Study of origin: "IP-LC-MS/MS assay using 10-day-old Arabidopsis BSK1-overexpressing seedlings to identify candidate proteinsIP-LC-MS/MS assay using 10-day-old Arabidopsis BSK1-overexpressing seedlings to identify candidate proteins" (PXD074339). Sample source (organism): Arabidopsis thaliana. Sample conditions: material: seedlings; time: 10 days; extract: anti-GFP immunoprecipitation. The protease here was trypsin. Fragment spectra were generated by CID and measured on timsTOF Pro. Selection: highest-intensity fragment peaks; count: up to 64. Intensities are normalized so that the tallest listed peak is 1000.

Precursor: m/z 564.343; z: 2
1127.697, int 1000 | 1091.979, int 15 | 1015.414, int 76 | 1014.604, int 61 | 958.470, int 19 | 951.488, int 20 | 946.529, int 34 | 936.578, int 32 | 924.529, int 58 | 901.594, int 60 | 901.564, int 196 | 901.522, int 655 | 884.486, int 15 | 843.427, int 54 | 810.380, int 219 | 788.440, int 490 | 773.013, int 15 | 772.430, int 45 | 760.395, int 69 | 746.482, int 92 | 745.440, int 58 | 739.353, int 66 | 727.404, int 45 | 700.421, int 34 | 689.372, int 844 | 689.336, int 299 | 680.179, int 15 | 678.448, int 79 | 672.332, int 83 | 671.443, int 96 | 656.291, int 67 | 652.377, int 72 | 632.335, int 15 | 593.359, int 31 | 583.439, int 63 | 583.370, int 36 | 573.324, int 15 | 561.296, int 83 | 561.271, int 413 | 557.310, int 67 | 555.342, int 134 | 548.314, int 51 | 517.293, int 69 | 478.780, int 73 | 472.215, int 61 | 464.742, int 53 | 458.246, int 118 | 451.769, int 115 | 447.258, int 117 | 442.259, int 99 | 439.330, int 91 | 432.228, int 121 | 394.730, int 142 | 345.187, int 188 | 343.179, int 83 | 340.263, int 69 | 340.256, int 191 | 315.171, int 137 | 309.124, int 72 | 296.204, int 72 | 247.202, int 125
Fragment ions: {"y4": 432.228, "y5 +E": 561.271, "y6 +K": 689.372, "y6²⁺": 345.187, "y7 +V": 788.440, "y8 +L": 901.522, "y9 +L": 1014.604, "b3 +LLL": 340.263, "b4 +V": 439.330, "y6-NH3": 672.332, "y8-NH3": 884.486, "y8-H2O²⁺": 442.259, "precursor-H2O²⁺": 555.342, "precursor": 1127.697}
Sequence: LLLVKEEGAR [near certain, 99%]
PTMs: none
Molecular formula: C50H90N14O15
Stretches of unproven order: E7-R10